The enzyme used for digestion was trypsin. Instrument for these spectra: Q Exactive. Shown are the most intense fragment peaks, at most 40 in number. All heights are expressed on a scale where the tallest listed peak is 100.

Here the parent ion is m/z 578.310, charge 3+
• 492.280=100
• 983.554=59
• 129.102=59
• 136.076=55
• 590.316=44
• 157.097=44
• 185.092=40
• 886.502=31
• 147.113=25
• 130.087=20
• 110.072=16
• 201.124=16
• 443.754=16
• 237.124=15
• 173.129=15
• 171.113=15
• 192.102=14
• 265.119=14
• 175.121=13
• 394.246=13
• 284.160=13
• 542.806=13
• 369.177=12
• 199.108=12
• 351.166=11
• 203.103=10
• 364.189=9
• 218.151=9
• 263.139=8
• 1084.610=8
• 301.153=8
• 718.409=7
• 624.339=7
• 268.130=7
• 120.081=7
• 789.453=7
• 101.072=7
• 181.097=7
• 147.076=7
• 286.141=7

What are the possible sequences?
SPTTVYTPPAKPSSTAK (prob. 99%)

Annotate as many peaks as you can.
[(147.113, "y1"), (218.151, "y2"), (590.316, "y6"), (718.409, "y7"), (789.453, "y8"), (886.502, "y9"), (443.754, "y9^2"), (983.554, "y10"), (492.280, "y10^2"), (1084.610, "y11"), (542.806, "y11^2"), (624.339, "y12^2"), (185.092, "b2"), (286.141, "b3"), (129.102, "y1-H2O"), (130.087, "y1-NH3"), (201.124, "y2-NH3"), (268.130, "b3-H2O"), (369.177, "b4-H2O"), (157.097, "a2"), (171.113, "internal-PT-CO"), (181.097, "internal-PT-H2O"), (199.108, "internal-PT"), (203.103, "internal-TT"), (237.124, "internal-YT-CO"), (263.139, "internal-VY"), (265.119, "internal-YT"), (364.189, "internal-TVY"), (394.246, "internal-PPAK"), (136.076, "imm(Y)")]

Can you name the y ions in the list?
y1, y2, y6, y7, y8, y9, y10, y11 and y12.

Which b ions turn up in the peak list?
b2 and b3.